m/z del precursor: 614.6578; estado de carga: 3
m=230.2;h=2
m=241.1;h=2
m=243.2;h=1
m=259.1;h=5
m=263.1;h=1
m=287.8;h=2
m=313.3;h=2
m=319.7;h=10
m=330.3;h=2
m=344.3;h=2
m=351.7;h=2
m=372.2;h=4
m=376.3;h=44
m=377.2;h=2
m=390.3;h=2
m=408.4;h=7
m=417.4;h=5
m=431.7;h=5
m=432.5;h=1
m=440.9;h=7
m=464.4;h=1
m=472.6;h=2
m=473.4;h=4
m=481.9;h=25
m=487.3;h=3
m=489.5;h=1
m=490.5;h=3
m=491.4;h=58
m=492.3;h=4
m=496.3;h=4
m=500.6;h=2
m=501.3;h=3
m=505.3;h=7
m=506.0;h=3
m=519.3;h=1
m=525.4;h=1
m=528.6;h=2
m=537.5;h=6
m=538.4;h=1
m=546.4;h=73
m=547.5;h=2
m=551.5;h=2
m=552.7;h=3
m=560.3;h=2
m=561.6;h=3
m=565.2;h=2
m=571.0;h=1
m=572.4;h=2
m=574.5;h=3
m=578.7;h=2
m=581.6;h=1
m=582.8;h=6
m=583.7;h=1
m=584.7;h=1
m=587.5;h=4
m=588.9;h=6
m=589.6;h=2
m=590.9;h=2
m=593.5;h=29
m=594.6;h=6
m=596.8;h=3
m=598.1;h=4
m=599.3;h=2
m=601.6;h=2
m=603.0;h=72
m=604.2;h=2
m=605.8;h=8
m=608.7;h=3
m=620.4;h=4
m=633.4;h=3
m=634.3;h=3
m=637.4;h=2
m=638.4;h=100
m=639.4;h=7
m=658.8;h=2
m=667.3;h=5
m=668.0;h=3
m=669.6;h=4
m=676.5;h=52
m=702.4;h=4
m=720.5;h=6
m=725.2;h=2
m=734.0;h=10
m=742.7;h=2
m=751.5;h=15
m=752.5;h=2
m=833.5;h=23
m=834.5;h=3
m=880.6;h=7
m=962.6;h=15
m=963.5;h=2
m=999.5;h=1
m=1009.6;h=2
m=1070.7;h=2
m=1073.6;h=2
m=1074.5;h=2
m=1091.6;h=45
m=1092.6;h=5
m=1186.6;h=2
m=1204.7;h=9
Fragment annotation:
376.3  y1
491.4  y2
638.4  y3
319.7  y3++
751.5  y4
880.6  y5
1009.6  y6
505.3  y6++
633.4  b4
720.5  b5
833.5  b6
417.4  b6++
962.6  b7
481.9  b7++
1091.6  b8
1204.7  b9
603.0  b9++
676.5  b10++
734.0  b11++
620.4  y3-H2O
1186.6  b9-H2O
546.4  b3 or b8++
377.2  y1 isotope
492.3  y2 isotope
639.4  y3 isotope
752.5  y4 isotope
834.5  b6 isotope
963.5  b7 isotope
1092.6  b8 isotope
Peptide call: [TMT6plex]-TTNSSLEEIM[Oxidation]DK[TMT6plex]
How sure: very strong
Close rivals: none in contention
Mods: a TMT 6/10/11-plex tag on the N-terminus, oxidation on M10 and a TMT 6/10/11-plex tag on K12 | Error: +1.2 ppm | Cleavages seen: 8 of 11 | From protein: Intermembrane lipid transfer protein VPS13C (VPS13C, Q709C8) | Taxon: Homo sapiens | Order taken from the database: T1-S4

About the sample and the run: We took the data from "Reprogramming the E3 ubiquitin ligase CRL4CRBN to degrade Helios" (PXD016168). Taxon: Homo sapiens. The proteins had been digested by trypsin. Instrument = Orbitrap Fusion Lumos; fragmentation = CID. Fragments were measured at unit resolution, so match them within 0.5 m/z.